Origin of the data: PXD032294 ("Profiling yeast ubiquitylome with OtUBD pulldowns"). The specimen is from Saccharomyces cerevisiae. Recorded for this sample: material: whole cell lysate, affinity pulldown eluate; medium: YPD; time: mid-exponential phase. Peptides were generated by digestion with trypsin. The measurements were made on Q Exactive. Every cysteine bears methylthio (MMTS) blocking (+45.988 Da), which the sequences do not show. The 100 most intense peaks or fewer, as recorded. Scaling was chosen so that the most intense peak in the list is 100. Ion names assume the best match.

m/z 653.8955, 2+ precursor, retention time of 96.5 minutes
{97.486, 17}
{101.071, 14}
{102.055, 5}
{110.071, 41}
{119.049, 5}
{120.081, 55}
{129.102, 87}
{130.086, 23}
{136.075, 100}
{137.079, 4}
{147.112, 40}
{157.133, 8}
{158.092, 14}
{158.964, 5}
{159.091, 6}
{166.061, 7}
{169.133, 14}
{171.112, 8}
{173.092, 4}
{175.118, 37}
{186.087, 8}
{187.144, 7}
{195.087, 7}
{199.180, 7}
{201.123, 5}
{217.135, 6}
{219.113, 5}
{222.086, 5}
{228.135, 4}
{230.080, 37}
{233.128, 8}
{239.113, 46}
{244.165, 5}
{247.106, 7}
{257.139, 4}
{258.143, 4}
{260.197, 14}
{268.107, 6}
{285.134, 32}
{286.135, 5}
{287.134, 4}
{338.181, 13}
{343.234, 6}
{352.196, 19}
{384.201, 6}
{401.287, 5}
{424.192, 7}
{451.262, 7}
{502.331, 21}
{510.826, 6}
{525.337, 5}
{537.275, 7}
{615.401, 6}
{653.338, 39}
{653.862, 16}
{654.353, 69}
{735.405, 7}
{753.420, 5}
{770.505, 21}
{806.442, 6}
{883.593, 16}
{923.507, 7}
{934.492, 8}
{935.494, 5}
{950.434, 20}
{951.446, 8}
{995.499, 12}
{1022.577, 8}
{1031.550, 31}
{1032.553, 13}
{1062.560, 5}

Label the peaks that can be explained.
101.071: imm Q
110.071: imm H
129.102: y1-18
130.086: y1-17
147.112: y1
158.092: a2
186.087: b2
260.197: y2
287.134: b3
352.196: internal THI
424.192: b4
451.262: internal THIV
510.826: y9(2+)
537.275: b5
735.405: b7
770.505: y7
806.442: b8
883.593: y8
934.492: b9
935.494: b9 M+1

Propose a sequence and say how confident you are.
NATHIVVAQLIK
Confidence in the match: confident, 99%
Runners-up: none close

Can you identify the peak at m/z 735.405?
m/z 735.405 is labelled b7, which refers to the first 7 residues (NATHIVV), charge 1+.

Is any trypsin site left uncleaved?
No missed cleavages.

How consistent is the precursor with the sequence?
The error is -0.3 ppm relative to the theoretical m/z of 653.8957.